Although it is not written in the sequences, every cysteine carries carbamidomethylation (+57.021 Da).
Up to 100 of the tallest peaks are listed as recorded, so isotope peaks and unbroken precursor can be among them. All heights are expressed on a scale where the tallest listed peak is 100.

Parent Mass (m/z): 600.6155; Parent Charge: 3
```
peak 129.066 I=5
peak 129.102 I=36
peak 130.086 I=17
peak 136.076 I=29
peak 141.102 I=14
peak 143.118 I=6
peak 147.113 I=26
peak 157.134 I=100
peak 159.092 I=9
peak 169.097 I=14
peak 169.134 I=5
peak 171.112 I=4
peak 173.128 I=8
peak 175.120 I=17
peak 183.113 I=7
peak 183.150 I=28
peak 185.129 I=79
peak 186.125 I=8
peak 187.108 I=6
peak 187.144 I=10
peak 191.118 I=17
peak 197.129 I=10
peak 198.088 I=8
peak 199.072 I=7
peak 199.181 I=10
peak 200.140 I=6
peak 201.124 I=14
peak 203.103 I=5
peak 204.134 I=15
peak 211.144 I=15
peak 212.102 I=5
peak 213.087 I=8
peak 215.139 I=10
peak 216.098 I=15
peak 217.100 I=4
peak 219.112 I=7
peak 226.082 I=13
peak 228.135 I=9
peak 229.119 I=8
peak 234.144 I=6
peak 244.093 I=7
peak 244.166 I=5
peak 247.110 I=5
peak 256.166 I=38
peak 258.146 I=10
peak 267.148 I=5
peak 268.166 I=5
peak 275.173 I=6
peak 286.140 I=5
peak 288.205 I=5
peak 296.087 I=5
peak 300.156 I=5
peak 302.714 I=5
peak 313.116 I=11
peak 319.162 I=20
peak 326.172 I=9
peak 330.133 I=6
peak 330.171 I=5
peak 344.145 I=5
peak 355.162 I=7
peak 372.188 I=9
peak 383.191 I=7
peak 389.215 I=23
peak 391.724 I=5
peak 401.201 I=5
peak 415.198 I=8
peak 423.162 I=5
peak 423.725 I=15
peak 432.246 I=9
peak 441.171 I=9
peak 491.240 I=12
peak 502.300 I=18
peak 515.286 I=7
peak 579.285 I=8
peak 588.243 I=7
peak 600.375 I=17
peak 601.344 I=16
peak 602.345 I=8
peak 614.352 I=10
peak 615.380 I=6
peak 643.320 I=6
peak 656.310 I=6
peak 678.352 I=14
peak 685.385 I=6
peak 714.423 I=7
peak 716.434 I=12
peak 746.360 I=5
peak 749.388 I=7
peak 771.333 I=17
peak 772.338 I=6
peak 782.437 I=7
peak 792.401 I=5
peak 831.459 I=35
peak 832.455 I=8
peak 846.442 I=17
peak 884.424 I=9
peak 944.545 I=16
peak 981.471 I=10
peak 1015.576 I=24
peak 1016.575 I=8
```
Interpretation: ENSQFFSNPAVM(ox)IN(deam)GK - 99%
Modifications: oxidation on M12 and deamidation on N14 | Chemical formula: C78H118N20O27S | Calculated mass: 1798.8196 Da | Share of listed intensity explained: 24% | Bond coverage: 9 of 15 | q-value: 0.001 | Source protein: CUB_2 domain-containing protein (B0024.4, Q17420) | Location: 189-204 | Protein's organism: Caenorhabditis elegans | Observed mass: 1798.825 Da | Order taken from the database: E1-N2, S3-N8
Assigned peaks:
129.10  y1-H2O
147.11  y1
319.16  y3
130.09  y1-NH3
846.44  y8
204.13  y2
423.73  y8++
216.10  a2
678.35  y6
226.08  b2-H2O
313.12  b3-H2O
614.35  y6-CH4SO
432.25  y4
441.17  b4-H2O
186.13  y2-H2O
579.29  y5
749.39  y7
244.09  b2
588.24  b5-H2O
515.29  y5-CH4SO
685.39  y7-CH4SO
187.11  y2-NH3
391.72  y8-CH4SO++
217.10  a2 isotope

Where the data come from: Species listed for the study: Caenorhabditis elegans and Homo sapiens. Digested with trypsin. Instrument: Q Exactive HF, HCD.